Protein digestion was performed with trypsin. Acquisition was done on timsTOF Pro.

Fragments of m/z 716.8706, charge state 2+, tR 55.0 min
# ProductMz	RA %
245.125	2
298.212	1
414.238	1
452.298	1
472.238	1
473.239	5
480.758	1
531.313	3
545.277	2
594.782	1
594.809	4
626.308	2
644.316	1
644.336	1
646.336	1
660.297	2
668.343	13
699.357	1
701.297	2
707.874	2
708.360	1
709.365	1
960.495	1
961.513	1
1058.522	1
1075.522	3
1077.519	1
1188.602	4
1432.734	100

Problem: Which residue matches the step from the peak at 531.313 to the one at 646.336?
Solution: The gap equals 115.023 and corresponds to aspartate (D), which has a residue mass of 115.027.

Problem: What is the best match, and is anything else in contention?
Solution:
1. PFLDADKDGVLDK, secure, 99%

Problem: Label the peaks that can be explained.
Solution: b2 245.125, y9-NH3++ 472.238, b4 473.239, y9++ 480.758, y5 531.313, y11++ 594.809, y6 646.336, y12++ 668.343, precursor-H2O++ 707.874, precursor-NH3++ 708.360, y9 960.495, b10 1058.522, y10 1075.522, y11 1188.602, precursor 1432.734

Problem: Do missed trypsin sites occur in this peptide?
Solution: 1 altogether: after K7.